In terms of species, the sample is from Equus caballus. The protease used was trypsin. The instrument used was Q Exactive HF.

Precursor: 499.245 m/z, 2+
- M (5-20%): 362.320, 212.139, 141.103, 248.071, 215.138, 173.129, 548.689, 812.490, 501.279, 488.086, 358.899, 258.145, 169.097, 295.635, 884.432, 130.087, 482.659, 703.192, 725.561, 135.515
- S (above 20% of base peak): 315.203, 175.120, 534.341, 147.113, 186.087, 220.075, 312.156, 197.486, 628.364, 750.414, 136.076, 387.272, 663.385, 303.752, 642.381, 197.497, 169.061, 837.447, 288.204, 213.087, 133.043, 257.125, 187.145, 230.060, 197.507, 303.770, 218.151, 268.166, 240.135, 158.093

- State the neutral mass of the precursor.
  996.475 Da, calculated as (m/z − 1.00728) × 2.

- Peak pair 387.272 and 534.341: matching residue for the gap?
  The gap comes to 147.069. The residue that fits is phenylalanine (F), residue mass 147.068.

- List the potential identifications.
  {"C(cam)SSEFVIR": 0.99}

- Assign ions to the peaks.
  175.120 (y1); 534.341 (y4); 220.075 (a2); 750.414 (y6); 387.272 (y3); 663.385 (y5); 837.447 (y7); 288.204 (y2); 133.043 (a1); 230.060 (b2-H2O); 158.093 (y1-NH3); 248.071 (b2)

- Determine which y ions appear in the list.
  y1, y2, y3, y4, y5, y6 and y7.

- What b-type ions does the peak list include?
  b2.

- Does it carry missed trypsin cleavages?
  No.